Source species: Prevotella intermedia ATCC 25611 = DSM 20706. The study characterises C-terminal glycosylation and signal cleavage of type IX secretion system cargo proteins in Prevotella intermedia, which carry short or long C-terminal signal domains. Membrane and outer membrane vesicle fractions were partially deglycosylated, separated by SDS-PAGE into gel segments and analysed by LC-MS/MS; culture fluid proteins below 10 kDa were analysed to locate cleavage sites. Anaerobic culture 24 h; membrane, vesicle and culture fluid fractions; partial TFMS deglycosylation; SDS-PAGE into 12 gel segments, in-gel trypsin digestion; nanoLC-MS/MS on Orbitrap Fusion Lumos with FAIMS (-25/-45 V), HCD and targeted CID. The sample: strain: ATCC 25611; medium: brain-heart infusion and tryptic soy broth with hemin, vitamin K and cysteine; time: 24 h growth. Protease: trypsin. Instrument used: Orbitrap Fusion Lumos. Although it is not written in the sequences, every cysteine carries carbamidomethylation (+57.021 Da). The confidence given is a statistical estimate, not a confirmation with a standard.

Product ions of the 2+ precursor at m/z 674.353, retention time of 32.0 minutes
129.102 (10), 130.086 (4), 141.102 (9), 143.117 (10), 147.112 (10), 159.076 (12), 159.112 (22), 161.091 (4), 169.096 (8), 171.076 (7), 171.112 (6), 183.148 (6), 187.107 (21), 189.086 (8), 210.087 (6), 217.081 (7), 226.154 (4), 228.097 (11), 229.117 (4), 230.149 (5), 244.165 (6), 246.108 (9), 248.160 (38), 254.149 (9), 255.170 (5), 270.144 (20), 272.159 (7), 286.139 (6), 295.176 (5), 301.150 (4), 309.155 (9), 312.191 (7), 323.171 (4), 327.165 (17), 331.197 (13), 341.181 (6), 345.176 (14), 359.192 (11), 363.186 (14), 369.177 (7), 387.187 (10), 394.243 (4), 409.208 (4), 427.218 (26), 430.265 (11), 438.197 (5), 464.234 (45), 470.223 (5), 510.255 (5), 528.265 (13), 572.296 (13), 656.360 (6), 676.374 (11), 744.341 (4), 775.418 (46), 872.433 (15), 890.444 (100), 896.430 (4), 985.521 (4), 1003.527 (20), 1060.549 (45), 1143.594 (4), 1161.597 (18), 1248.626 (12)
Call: VSTGIDTPITDTK (high, 99%)
Calculated mass: 1346.6929 Da; Backbone bonds with an ion: 10 of 12; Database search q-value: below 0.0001; Measured neutral mass: 1346.691 Da; Stretches of unproven order: T7-I9
Interpreted peaks: 890.444 y8 | 775.418 y7 | 1060.549 y10 | 464.234 y4 | 248.160 y2 | 427.218 int(IDTP) | 159.112 a2 | 187.107 b2 | 270.144 b3-H2O | 1003.527 y9 | 1161.597 y11 | 327.165 b4-H2O | 872.433 y8-H2O | 363.186 y3 | 345.176 b4 | 528.265 int(PITDT) | 572.296 y11-H2O++ | 1248.626 y12 | 159.076 int(TG) | 359.192 int(STGI) | 228.097 int(STG-H2O) | 147.112 y1 | 387.187 int(TGID) | 129.102 y1-H2O | 143.117 int(GI-CO) | 246.108 int(STG) | 254.149 int(TGI-H2O) | 169.096 b2-H2O | 189.086 int(ST) | 312.191 int(TPI) | 217.081 int(DT) | 272.159 int(TGI) | 171.076 int(ST-H2O) | 286.139 int(GID) | 656.360 y6-H2O | 171.112 int(GI) | 230.149 y2-H2O | 1143.594 y11-H2O | 130.086 y1-NH3 | 161.091 int(ST-CO) | 985.521 b10 | 229.117 int(ID)